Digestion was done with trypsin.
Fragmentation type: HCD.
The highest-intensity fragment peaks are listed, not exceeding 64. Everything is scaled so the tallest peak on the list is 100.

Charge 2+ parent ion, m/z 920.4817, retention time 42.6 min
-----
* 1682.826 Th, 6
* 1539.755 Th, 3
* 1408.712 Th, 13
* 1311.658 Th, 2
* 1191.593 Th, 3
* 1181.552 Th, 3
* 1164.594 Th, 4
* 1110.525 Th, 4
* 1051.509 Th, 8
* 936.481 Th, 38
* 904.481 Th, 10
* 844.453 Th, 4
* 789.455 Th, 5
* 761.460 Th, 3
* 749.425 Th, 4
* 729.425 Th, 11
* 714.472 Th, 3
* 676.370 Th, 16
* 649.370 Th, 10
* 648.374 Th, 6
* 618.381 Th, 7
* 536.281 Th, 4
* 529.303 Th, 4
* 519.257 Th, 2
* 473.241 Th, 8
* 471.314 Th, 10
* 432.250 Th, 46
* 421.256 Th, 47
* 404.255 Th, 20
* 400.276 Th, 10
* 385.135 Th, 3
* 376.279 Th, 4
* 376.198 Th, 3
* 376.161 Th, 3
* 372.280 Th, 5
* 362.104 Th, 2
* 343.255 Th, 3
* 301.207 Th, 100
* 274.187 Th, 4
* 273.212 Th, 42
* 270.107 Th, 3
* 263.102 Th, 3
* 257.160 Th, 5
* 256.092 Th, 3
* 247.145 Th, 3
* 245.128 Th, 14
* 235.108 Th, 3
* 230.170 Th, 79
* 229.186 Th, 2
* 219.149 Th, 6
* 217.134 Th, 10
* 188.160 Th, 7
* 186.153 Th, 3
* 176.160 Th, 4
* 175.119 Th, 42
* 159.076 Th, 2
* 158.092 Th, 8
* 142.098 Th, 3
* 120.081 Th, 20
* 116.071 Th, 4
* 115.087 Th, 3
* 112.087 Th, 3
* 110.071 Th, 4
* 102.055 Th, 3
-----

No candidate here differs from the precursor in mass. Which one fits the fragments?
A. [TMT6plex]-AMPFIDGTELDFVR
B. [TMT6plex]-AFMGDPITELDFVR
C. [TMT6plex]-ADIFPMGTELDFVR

Answer: A, [TMT6plex]-AMPFIDGTELDFVR.

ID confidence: very high, 99%
Ions assigned:
mz,ion
301.21,b_1+
230.17,cleaved tag
421.26,y_3+
432.25,b_2+
273.21,a_1+
175.12,y_1+
936.48,y_8+
120.08,imm F
404.26,a_2+
676.37,b_4+
245.13,PF internal
1408.71,y_12+
217.13,PF-CO internal
649.37,y_5+
904.48,b_6+
158.09,y_1-NH3+
473.24,PFID internal
1051.51,y_9+
219.15,FV-CO internal
648.37,a_4+
257.16,y_2-NH3+
789.46,b_5+
1164.59,y_10+
536.28,y_4+
274.19,y_2+
529.30,b_3+
1539.76,y_13+
247.15,FV internal
102.06,imm E
112.09,imm R-NH3
235.11,DF-CO internal
761.46,a_5+
263.10,DF internal
1191.59,b_9+
1311.66,y_11+
519.26,y_4-NH3+
159.08,GT internal
Likely interfering peptide: [TMT6plex]-AVAFMMDDALLAGER, charge 2, m/z 919.97; its peaks: b_2+ 400.28, b_3+ 471.31, b_4+ 618.38, y_7+ 729.43, b_5+ 749.43, y_8+ 844.45, b_8+ 1110.53, b_9+ 1181.55